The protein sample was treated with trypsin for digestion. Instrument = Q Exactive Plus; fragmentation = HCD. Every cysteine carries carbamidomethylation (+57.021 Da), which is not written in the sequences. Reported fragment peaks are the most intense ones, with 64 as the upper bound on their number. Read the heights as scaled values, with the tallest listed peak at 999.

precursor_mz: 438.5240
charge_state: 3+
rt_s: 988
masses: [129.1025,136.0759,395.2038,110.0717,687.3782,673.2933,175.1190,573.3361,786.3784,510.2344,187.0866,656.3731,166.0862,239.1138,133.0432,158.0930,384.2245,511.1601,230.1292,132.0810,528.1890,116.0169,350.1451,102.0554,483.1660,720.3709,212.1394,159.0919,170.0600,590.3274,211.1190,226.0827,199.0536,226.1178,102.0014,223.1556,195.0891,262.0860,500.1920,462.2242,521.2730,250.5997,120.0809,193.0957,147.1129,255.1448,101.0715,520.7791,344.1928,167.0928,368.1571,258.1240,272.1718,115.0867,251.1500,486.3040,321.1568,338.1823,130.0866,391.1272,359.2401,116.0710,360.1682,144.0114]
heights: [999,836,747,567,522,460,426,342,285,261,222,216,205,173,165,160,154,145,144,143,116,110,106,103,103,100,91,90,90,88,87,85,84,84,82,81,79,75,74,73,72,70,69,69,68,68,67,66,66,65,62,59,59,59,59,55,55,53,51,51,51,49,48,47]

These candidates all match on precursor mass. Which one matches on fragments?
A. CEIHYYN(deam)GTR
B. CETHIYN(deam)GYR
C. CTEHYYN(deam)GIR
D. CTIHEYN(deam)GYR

B, peptide CETHIYN(deam)GYR. Tally of matched b and y ions: 1 for A, 9 for B, 6 for C and 6 for D.

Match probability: 99%
Ions assigned: E immonium at 102.0554, H immonium at 110.0717, a1 at 133.0432, Y immonium at 136.0759, y1-17 at 158.0930, y1 at 175.1190, internal TH-28 at 211.1190, internal HI-28 at 223.1556, internal TH at 239.1138, internal HI at 251.1500, a2 at 262.0860, y2-17 at 321.1568, y2 at 338.1823, internal ETH-18 at 350.1451, internal ETH at 368.1571, b3 at 391.1272, y3 at 395.2038, y7^2 at 462.2242, a4 at 500.1920, y4 at 510.2344, b4 at 528.1890, y5 at 673.2933, y6 at 786.3784